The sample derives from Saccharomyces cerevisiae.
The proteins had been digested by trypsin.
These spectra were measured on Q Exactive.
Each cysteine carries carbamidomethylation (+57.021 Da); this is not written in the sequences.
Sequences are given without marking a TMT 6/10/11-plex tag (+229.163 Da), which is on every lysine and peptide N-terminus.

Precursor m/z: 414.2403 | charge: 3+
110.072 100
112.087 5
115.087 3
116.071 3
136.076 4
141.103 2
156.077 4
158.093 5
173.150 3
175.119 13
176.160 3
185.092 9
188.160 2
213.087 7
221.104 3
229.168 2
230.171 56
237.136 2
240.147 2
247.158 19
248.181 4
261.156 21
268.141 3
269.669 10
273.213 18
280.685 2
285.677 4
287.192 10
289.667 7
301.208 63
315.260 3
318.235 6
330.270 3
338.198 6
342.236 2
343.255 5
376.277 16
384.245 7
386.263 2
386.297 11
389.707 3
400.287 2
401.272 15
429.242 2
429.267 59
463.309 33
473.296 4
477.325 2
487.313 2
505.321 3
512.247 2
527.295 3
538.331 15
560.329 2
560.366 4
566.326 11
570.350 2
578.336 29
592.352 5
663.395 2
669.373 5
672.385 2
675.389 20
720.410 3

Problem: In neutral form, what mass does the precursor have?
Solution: First m/z − 1.00728, then × 3: 1239.699 Da.

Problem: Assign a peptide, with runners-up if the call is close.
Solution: GPHGASEK (prob. 0.99)

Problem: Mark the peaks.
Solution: 376.277 = y1 | 505.321 = y2 | 592.352 = y3 | 663.395 = y4 | 720.410 = y5 | 429.242 = y6^2 | 287.192 = b1 | 384.245 = b2 | 261.156 = b3^2 | 289.667 = b4^2 | 487.313 = y2-18 | 110.072 = imm H | 230.171 = whole tag

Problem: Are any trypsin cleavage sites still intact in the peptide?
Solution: Missed sites: 0.

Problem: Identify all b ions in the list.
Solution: b1, b2, b3 and b4.

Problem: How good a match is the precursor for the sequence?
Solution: The error is +1.1 ppm relative to the theoretical m/z of 414.2399.

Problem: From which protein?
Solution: Protein SIS1 (SIS1, P25294), residues 207 to 214.